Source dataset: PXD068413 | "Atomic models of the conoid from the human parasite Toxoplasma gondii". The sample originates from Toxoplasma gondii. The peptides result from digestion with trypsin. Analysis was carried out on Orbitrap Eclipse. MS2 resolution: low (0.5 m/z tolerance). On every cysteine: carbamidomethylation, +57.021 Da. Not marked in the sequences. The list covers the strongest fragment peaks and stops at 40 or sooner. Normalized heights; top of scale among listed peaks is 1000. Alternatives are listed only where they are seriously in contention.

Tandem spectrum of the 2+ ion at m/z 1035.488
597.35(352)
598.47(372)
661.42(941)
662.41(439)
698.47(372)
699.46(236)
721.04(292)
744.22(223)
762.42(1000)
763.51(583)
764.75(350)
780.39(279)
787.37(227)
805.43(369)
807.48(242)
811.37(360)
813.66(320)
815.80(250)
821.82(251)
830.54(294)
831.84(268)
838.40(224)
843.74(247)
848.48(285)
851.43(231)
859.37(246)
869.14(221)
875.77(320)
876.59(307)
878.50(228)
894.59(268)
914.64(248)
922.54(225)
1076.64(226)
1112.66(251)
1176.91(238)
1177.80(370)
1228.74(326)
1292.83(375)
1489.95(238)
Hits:
1. GAGAGGM(ox)NFDTSLITPEM(ox)LR: 0.90
Mods: oxidation on M7 and oxidation on M18 | Elemental formula: C86H140N24O31S2 | Matched intensity: 31% | Bonds covered: 4 of 19 | Residues the ladder does not order: G1-D10, T11-L13, P16-R20
Peak assignments:
y5 661.42
y5 M+1 662.41
y6 762.42
y6 M+1 763.51
y7 875.77
b10 894.59
y10 1176.91
b16-NH3 1489.95